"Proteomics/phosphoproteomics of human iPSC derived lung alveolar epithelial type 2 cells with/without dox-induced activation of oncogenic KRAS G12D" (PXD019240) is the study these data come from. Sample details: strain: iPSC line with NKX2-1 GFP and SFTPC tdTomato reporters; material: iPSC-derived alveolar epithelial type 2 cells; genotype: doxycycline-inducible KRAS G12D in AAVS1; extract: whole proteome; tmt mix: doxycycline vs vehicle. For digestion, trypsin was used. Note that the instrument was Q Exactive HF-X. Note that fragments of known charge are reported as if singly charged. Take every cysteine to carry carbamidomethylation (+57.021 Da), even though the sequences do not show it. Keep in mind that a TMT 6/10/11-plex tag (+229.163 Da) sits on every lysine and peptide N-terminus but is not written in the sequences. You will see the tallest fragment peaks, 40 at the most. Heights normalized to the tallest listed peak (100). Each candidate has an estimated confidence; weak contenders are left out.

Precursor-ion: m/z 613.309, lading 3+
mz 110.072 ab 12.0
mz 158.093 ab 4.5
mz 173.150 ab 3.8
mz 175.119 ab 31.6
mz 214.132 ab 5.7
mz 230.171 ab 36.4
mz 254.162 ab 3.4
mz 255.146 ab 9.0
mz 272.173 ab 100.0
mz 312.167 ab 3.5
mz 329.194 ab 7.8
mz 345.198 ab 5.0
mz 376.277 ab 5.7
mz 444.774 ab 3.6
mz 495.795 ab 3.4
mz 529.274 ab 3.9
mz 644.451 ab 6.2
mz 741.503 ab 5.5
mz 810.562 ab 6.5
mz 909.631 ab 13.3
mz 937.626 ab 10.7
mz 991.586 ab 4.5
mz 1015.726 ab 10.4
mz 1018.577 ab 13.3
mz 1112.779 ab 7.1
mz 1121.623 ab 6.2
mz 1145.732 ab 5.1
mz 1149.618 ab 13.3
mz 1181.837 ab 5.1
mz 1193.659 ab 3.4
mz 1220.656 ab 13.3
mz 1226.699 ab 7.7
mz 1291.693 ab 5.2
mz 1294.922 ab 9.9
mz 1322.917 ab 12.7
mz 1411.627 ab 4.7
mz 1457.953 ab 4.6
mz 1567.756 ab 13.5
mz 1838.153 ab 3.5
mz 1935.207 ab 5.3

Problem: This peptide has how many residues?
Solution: Residue count: 12.

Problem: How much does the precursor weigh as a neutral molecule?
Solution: 1836.905 Da, where the mass equals 3 times (m/z − 1.00728).

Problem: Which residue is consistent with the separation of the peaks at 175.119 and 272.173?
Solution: A gap of 97.054 fits proline (P), residue mass 97.053.

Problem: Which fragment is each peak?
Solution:
y1: 175.119
y2: 272.173
b1: 345.198
b5: 1018.577
b6: 1149.618
b7: 1220.656
b8: 1291.693
y1-NH3: 158.093
y2-H2O: 254.162
y2-NH3: 255.146
a6: 1121.623
tag ion: 230.171

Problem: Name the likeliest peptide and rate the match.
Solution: DAKNMMAACDPR (prob. 0.99)